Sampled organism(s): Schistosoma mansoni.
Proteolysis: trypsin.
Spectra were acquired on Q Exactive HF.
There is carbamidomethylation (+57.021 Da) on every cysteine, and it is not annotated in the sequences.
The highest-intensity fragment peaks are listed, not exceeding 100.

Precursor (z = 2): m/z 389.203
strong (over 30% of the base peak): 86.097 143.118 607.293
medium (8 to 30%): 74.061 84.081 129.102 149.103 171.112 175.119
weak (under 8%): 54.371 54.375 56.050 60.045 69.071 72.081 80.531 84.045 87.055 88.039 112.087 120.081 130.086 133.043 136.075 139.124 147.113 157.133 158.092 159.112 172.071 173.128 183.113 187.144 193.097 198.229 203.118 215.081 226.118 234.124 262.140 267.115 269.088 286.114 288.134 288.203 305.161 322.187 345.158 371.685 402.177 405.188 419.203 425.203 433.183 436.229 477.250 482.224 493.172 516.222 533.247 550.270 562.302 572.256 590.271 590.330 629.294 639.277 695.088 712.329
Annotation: 86.097 (Imm-L/I); 87.055 (Imm-N); 112.087 (Imm-R-NH3); 120.081 (Imm-F); 143.118 (a2); 158.092 (y1-NH3); 171.112 (b2); 172.071 (internal-GN); 175.119 (y1); 286.114 (internal-GNN); 305.161 (y2-NH3); 322.187 (y2); 419.203 (y3-NH3); 433.183 (internal-GNNF); 436.229 (y3); 533.247 (y4-NH3); 550.270 (y4); 590.271 (y5-NH3); 607.293 (y5)
Possible identities:
1. GIGNNFR	99%
Elemental formula: C33H52N12O10; Calculated monoisotopic mass: 776.3929 Da; Intensity explained: 63%; Bonds covered: 5 of 6; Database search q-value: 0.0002; From protein: vesicle-fusing ATPase (G4M0P7); Position in protein: 763-769; Neutral mass: 776.391 Da